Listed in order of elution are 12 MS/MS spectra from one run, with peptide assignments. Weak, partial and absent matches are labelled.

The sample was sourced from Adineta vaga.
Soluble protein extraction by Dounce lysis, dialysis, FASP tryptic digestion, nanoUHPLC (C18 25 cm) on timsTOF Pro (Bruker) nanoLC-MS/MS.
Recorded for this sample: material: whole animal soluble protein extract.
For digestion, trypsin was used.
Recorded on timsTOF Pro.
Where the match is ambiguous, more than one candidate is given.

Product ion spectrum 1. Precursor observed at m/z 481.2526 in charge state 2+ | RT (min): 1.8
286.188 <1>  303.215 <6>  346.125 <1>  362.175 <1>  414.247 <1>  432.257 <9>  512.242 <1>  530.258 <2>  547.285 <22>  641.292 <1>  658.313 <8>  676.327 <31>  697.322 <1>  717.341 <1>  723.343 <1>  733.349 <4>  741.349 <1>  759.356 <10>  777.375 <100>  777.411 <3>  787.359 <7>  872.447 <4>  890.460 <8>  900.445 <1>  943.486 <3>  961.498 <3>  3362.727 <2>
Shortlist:
* ALTEDEKR (99%)
Bonds covered: 6 of 7
Marked peaks:
777.375 → y6+
676.327 → y5+
547.285 → y4+
432.257 → y3+
890.460 → y7+
658.313 → y5-H2O+
303.215 → y2+
872.447 → y7-H2O+
961.498 → parent+
530.258 → y4-NH3+
346.125 → internal-TED
414.247 → y3-H2O+
286.188 → y2-NH3+

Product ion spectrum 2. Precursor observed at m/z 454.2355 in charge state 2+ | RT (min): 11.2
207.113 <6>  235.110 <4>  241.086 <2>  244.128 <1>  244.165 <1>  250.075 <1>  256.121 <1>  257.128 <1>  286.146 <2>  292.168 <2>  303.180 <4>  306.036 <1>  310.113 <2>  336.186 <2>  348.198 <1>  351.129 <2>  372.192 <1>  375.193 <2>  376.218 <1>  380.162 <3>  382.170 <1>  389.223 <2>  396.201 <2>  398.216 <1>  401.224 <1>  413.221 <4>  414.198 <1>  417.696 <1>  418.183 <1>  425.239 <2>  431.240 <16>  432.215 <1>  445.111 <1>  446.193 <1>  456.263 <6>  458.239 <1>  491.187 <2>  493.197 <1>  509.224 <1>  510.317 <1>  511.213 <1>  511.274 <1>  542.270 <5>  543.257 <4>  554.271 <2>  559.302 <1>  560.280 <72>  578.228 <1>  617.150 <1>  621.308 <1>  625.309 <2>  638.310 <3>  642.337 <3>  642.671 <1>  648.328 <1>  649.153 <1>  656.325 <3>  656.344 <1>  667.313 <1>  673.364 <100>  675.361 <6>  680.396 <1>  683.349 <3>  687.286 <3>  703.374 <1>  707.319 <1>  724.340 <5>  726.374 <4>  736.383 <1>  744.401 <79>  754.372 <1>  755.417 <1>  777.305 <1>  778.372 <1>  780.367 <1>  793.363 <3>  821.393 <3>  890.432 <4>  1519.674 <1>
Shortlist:
* YAIEQQR (90%)
Bonds covered: 5 of 6
Marked peaks:
673.364 → y5+
744.401 → y6+
560.280 → y4+
431.240 → y3+
207.113 → a2+
542.270 → y4-H2O+
235.110 → b2+
303.180 → y2+
543.257 → y4-NH3+
286.146 → y2-NH3+
257.128 → internal-QQ
348.198 → b3+
656.344 → y5-NH3+

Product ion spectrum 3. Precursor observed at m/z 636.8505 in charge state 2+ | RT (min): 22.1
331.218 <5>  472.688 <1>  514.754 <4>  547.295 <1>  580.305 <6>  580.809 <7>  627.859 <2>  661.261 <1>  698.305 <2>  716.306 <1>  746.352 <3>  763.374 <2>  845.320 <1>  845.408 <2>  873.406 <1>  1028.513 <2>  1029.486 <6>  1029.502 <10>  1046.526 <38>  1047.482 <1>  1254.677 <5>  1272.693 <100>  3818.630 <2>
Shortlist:
* IIPSVSETDRR (65%)
* ILPSVSETDRR (35%)
The sequence fits with Ile and with Leu.
Marked peaks, assuming the first:
1272.693 → parent+
1046.526 → y9+
1029.502 → y9-NH3+
580.809 → y10++ isotope
580.305 → y10++
331.218 → y2+
514.754 → y9-H2O++
746.352 → y6-NH3+
763.374 → y6+
1028.513 → y9-H2O+
845.408 → y7-NH3+
547.295 → y4+

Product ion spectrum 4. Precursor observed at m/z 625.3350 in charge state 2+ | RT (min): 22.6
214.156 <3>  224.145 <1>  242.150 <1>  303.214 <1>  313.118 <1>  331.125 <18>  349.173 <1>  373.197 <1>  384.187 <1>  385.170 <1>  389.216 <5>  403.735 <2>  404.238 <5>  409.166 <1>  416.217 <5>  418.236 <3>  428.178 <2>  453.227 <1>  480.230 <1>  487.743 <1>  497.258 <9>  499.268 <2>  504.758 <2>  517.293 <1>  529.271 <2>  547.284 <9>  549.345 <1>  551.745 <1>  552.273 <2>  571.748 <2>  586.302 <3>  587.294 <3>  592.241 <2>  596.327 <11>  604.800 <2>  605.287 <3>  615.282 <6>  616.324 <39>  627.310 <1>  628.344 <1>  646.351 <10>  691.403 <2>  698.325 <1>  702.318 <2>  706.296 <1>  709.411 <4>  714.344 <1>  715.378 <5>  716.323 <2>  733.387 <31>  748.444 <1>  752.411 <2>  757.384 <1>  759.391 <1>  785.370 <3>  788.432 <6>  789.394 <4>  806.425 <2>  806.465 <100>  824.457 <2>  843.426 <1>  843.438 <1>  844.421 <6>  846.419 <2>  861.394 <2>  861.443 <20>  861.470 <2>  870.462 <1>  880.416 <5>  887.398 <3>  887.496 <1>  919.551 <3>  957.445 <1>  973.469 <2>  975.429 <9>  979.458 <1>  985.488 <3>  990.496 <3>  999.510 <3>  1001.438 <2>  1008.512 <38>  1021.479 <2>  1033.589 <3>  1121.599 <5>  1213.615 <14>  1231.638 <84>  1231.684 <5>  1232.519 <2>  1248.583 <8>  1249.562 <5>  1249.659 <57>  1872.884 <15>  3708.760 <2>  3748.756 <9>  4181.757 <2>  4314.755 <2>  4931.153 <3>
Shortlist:
* QLFQSVEDRK (99%)
Bonds covered: 9 of 9
Marked peaks:
1249.659 → parent+
616.324 → parent-H2O++
1008.512 → y8+
733.387 → y6+
861.443 → y7+
646.351 → y5+
547.284 → y4+
844.421 → y7-NH3+
1121.599 → y9+
715.378 → y6-H2O+
389.216 → b3+
586.302 → b5-H2O+
990.496 → y8-H2O+
418.236 → y3+
214.156 → a2+
504.758 → y8++
529.271 → y4-H2O+
552.273 → b9++
499.268 → b4-H2O+
628.344 → y5-H2O+
242.150 → b2+
303.214 → y2+
843.426 → y7-H2O+

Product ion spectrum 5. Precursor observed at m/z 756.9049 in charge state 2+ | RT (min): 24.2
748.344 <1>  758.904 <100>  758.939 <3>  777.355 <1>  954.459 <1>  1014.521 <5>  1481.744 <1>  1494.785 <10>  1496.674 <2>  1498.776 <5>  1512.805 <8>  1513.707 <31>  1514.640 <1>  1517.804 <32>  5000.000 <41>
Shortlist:
* QKELPVEEQGSLR (60%)
Marked peaks:
1512.805 → parent+
1014.521 → y9+

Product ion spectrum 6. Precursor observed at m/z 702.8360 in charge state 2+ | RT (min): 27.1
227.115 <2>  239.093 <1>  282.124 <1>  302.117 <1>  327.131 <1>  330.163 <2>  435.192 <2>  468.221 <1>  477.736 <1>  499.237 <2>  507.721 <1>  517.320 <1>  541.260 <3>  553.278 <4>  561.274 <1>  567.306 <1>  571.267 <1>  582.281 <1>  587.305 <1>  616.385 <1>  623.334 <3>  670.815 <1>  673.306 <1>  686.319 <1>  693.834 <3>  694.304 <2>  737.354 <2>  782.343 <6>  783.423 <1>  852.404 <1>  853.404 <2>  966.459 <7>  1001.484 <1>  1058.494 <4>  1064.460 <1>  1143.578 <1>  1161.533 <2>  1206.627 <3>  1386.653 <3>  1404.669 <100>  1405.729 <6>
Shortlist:
* SRPPDNDWYVR (70%)
Marked peaks:
1404.669 → parent+
782.343 → b7+
553.278 → b5+
693.834 → parent-H2O++
623.334 → y4+
1161.533 → y9+
227.115 → b2-NH3+
852.404 → y6+

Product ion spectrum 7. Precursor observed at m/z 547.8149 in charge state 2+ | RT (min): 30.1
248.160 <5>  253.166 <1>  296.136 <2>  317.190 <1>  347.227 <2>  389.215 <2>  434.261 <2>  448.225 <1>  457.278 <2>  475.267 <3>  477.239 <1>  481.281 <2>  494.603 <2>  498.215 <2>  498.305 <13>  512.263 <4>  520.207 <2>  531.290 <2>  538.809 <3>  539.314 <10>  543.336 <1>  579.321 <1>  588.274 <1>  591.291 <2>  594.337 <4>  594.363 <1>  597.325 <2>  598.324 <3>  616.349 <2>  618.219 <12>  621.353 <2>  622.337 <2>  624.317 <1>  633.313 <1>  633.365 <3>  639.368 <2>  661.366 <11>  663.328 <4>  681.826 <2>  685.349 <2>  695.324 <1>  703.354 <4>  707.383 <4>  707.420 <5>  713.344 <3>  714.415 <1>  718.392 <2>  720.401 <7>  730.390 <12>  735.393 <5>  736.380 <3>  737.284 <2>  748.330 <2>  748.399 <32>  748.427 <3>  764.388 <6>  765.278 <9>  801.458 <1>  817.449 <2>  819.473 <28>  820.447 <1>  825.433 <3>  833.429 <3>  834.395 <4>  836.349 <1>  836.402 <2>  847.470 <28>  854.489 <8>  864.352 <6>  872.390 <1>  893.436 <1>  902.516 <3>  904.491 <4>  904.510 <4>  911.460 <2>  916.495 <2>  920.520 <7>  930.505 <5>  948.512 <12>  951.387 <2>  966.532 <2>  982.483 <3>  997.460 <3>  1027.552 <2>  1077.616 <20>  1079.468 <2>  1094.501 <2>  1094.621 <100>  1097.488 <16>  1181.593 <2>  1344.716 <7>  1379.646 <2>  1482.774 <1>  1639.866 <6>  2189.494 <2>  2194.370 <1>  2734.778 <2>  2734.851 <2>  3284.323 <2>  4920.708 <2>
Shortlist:
* LRIDYSVTK (98%)
Bonds covered: 6 of 8
Marked peaks:
1094.621 → parent+
748.399 → b6+
819.473 → a7+
847.470 → b7+
498.305 → b4+
730.390 → b6-H2O+
948.512 → b8+
661.366 → b5+
720.401 → a6+
920.520 → a8+
248.160 → y2+
930.505 → b8-H2O+
538.809 → parent-H2O++
825.433 → y7+
481.281 → b4-NH3+
597.325 → y5+
347.227 → y3+
434.261 → y4+
695.324 → y6-NH3+
253.166 → b2-NH3+
579.321 → y5-H2O+

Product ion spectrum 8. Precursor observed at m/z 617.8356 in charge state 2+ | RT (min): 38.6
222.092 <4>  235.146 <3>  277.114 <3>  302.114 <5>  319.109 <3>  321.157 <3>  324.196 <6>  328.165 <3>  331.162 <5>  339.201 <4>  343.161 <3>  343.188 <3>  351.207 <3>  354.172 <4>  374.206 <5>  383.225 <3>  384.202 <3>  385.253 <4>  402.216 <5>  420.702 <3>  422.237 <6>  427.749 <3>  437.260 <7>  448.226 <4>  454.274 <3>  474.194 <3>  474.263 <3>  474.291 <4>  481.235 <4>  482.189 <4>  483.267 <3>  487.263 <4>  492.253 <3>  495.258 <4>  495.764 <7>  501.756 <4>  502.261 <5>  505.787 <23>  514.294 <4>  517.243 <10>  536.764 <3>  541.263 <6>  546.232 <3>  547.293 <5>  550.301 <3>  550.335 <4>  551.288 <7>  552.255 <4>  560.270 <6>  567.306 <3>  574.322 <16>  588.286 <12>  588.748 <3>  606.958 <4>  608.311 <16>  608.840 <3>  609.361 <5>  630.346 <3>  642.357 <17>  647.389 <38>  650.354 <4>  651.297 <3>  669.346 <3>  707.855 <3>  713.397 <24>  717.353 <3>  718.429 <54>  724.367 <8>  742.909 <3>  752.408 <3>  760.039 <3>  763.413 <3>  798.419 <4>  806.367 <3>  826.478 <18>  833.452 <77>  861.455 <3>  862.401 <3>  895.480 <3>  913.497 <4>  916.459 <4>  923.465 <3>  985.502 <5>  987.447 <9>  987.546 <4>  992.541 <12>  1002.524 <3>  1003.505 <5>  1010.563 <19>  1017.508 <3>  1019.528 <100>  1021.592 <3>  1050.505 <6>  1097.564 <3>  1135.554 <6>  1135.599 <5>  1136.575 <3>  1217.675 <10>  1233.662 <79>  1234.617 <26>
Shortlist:
* SKWDAPVYIR (90%)
Bonds covered: 6 of 9
Marked peaks:
1019.528 → y8+
833.452 → y7+
718.429 → y6+
647.389 → y5+
574.322 → y9++
588.286 → b5+
517.243 → b4+
324.196 → y5++
402.216 → b3+
550.335 → y4+
501.756 → y8-NH3++
384.202 → b3-H2O+
351.207 → y6-NH3++
1002.524 → y8-NH3+

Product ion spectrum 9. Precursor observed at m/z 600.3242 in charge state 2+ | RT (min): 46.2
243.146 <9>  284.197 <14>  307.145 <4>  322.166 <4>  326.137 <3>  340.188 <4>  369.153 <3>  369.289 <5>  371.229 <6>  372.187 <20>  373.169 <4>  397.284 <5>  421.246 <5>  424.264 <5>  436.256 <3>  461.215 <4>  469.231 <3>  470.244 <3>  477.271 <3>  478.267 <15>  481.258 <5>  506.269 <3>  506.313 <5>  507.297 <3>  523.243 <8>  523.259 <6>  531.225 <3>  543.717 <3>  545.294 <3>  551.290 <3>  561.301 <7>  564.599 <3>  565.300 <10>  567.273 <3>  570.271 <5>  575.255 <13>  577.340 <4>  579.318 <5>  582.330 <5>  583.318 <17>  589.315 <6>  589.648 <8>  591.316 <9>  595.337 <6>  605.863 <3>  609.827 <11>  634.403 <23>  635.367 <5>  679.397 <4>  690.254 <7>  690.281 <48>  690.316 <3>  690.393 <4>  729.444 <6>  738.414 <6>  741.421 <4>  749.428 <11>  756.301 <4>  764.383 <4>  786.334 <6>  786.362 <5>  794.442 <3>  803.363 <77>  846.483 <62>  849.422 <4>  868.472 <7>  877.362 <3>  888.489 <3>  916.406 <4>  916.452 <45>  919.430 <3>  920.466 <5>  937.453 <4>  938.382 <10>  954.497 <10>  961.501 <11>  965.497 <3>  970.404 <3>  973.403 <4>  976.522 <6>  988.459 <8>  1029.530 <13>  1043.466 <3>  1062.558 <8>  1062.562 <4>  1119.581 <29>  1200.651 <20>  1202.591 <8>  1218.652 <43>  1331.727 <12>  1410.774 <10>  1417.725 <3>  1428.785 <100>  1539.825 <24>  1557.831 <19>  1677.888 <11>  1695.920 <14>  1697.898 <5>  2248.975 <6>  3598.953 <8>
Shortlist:
* GIIILDNDGNR (98%)
Bonds covered: 6 of 10
Marked peaks:
803.363 → y7+
690.281 → y6+
916.452 → y8+
284.197 → b3+
575.255 → y5+
1029.530 → y9+
591.316 → parent-H2O++
786.334 → y7-NH3+
397.284 → b4+
369.289 → a4+
461.215 → y4+
506.269 → y9-H2O++

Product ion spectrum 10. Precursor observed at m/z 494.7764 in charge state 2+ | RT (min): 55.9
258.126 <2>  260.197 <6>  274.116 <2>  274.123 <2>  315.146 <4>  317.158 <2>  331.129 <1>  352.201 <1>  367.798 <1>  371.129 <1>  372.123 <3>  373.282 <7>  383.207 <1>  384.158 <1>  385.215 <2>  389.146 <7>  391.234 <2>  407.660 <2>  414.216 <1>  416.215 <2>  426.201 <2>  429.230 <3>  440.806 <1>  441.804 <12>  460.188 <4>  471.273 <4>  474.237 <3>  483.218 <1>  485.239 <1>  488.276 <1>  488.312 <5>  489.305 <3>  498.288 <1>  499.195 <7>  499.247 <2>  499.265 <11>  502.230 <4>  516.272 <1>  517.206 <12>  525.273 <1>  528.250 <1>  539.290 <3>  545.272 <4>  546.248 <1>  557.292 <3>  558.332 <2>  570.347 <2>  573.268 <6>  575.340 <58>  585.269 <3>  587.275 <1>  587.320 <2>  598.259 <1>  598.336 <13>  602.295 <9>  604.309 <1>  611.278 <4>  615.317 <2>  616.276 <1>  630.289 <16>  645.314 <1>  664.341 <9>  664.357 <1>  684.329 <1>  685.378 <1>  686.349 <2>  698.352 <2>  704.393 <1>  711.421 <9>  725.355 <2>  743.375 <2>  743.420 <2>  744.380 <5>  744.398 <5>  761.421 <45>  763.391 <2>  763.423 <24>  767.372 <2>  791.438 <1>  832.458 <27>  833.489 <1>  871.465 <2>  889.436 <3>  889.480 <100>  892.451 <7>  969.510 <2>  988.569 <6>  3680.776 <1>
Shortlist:
* VGAWSDILK (99%)
Bonds covered: 7 of 8
Marked peaks:
889.480 → y8+
575.340 → y5+
761.421 → y6+
832.458 → y7+
373.282 → y3+
389.146 → internal-WSD
260.197 → y2+
488.312 → y4+
744.398 → y6-NH3+
502.230 → internal-WSDI
460.188 → internal-AWSD
315.146 → internal-GAW
871.465 → y8-H2O+
258.126 → internal-AW
743.420 → y6-H2O+
616.276 → b6+
414.216 → b4+
598.259 → b6-H2O+

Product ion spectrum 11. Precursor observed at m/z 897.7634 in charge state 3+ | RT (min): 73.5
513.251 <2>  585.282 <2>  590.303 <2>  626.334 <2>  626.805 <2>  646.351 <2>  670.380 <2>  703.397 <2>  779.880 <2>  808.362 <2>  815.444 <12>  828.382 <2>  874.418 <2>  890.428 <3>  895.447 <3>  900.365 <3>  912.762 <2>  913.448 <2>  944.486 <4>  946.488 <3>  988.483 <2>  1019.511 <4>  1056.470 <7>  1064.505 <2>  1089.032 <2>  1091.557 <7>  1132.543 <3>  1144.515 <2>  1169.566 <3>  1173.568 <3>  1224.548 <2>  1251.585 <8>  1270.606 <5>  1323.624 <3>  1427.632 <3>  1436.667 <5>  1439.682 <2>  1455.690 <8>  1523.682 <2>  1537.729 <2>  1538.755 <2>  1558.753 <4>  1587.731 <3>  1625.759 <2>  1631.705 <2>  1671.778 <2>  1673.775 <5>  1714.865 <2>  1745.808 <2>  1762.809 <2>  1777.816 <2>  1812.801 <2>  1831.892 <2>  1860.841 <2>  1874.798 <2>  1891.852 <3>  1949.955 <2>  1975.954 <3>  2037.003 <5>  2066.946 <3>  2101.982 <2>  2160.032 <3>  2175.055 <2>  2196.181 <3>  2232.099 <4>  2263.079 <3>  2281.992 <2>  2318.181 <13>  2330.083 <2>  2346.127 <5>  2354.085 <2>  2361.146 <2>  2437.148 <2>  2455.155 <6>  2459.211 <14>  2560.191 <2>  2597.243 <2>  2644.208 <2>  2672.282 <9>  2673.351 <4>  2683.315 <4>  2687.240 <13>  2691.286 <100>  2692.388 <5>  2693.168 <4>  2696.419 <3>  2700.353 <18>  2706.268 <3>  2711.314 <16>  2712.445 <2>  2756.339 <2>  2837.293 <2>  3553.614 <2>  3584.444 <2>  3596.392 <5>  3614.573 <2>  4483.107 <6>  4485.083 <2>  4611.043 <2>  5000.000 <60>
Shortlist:
* HVFELFDKNGDGSIDANEIGQVMR (65%)
Marked peaks:
2691.286 → parent+
2455.155 → y22+
1169.566 → b10-H2O+
946.488 → y8+
1132.543 → y10+
590.303 → y5+
703.397 → y6+
1745.808 → b16+
513.251 → b4+
2101.982 → b19+
626.334 → b5+
2437.148 → y22-H2O+
585.282 → b10-H2O++

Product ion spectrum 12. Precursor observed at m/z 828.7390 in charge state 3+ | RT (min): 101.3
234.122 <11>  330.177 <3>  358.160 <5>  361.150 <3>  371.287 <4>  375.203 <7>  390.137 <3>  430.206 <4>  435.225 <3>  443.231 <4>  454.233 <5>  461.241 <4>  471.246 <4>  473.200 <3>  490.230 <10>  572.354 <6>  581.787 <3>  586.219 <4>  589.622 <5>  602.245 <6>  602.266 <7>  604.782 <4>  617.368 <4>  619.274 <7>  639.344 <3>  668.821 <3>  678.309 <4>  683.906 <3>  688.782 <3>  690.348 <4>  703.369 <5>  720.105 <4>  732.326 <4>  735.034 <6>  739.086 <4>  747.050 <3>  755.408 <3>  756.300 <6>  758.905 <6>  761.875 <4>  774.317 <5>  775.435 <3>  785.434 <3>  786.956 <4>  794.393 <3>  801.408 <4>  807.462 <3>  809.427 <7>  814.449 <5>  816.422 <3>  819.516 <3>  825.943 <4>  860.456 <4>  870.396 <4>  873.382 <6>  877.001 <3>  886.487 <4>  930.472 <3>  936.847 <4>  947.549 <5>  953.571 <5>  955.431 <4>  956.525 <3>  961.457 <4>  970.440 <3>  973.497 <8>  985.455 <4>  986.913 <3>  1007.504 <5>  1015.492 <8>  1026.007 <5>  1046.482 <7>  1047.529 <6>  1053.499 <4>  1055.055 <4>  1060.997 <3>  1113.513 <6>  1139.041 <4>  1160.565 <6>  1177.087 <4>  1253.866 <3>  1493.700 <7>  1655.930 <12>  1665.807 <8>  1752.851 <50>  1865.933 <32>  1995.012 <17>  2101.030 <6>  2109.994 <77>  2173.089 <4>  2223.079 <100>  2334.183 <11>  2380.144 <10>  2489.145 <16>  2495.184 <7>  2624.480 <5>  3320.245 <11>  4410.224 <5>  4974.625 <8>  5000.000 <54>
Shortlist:
* NFLDEISYEIVDWLRDEEAK (90%)
Bonds covered: 7 of 19
Marked peaks:
2223.079 → y18+
2109.994 → y17+
1752.851 → y14+
1865.933 → y15+
234.122 → a2+
490.230 → b4+
1665.807 → y13+
375.203 → b3+
1046.482 → y17-H2O++
619.274 → b5+
602.245 → b5-NH3+
358.160 → internal-LDE
471.246 → internal-LDEI
860.456 → y7+
473.200 → b4-NH3+
1060.997 → b17-NH3++